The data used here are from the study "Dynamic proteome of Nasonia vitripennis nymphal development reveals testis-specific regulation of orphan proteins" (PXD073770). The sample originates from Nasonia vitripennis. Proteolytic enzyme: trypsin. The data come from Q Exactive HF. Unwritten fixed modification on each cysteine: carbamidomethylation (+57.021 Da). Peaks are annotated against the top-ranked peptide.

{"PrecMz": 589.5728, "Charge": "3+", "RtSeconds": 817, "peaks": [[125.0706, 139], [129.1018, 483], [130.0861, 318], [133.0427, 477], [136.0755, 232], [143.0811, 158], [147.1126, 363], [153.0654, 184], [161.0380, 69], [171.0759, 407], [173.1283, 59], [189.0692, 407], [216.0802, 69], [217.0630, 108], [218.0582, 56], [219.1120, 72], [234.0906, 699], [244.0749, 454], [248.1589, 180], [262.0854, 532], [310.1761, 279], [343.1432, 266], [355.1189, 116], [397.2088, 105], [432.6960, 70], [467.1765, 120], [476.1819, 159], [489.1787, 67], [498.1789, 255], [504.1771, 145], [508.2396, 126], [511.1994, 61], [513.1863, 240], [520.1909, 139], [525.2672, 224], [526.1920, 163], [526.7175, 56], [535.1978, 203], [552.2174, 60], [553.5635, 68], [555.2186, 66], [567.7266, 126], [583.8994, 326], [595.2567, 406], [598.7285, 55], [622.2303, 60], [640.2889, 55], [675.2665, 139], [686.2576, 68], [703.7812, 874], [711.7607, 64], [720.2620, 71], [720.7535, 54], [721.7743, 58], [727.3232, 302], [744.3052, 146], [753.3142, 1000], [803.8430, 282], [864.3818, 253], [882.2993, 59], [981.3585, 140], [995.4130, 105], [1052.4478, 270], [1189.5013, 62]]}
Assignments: y1 = 147.11, y2 = 310.18, y3 = 397.21, y4 = 525.27, y5 = 640.29, y6 = 727.32, y7 = 864.38, y7++ = 432.70, y8 = 995.41, y9 = 1052.45, y10 = 1189.50, y10++ = 595.26, y11++ = 675.27, y12++ = 703.78, y13++ = 753.31, y14++ = 803.84, b2 = 262.09, y1-H2O = 129.10, y1-NH3 = 130.09, y4-NH3 = 508.24, y13-H2O++ = 744.31, b2-H2O = 244.07, b3-H2O = 343.14, b13-H2O++ = 720.26, b13-NH3++ = 720.75, a1 = 133.04, a2 = 234.09, parent-NH3+++ = 583.90, internal GM = 189.07, internal GC = 218.06, internal GCH = 355.12, immonium Y = 136.08
Sequences that fit: {"CTVGCHGMHSDQSYK": "99%"}
Theoretical neutral mass: 1765.6971 Da
Precursor mass error: -0.3 ppm
Backbone bonds with an ion: 14 of 14
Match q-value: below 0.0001
Residues the ladder does not order: none